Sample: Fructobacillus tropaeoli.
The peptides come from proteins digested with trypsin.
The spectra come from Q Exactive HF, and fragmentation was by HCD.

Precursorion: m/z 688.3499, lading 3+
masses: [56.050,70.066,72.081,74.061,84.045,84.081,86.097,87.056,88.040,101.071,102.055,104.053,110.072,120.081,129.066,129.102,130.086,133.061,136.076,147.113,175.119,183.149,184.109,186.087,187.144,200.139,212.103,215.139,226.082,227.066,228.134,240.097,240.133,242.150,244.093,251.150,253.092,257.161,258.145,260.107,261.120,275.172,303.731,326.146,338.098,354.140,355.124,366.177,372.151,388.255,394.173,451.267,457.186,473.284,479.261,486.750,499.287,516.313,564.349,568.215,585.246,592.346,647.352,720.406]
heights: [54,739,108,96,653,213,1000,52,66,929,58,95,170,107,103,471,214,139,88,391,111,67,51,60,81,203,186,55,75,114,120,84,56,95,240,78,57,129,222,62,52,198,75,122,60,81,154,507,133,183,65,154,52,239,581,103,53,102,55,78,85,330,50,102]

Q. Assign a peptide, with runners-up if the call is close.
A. IDHLIQQDQPNNMQIQK
Match probability: 99%

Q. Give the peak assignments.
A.
- y1+, 147.11
- y1++, 74.06
- y2+, 275.17
- y3+, 388.26
- y4+, 516.31
- y5+, 647.35
- y8++, 486.75
- b3+, 366.18
- b4+, 479.26
- b4++, 240.13
- b5+, 592.35
- b6+, 720.41
- y1-H2O+, 129.10
- y1-NH3+, 130.09
- y2-H2O+, 257.16
- y2-NH3+, 258.15
- y4-NH3+, 499.29
- a4+, 451.27
- a5+, 564.35
- int. PN-CO, 184.11
- int. PN, 212.10
- int. IQ, 242.15
- int. QD, 244.09
- int. HL, 251.15
- int. DH, 253.09
- int. MQ, 260.11
- int. PNN, 326.15
- int. QQD, 372.15
- int. PNNM, 457.19
- int. PNNMQ, 585.25
- immonium P, 70.07
- immonium Q-NH3, 84.05
- immonium K-NH3, 84.08
- immonium L/I, 86.10
- immonium N, 87.06
- immonium D, 88.04
- immonium Q, 101.07
- immonium M, 104.05
- immonium H, 110.07

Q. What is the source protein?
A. Uncharacterized membrane protein (R53137_KAKDMLNK_00015, A0ABM9ML53), residues 209 to 225 (other genes whose proteins hold it: 1).

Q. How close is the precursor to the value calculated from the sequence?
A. From the calculated m/z, 688.3495, an error of +0.6 ppm follows.

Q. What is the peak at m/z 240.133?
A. m/z 240.133 = b4++; the first 4 residues (IDHL), charge 2+.

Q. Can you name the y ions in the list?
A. y1, y2, y3, y4, y5 and y8.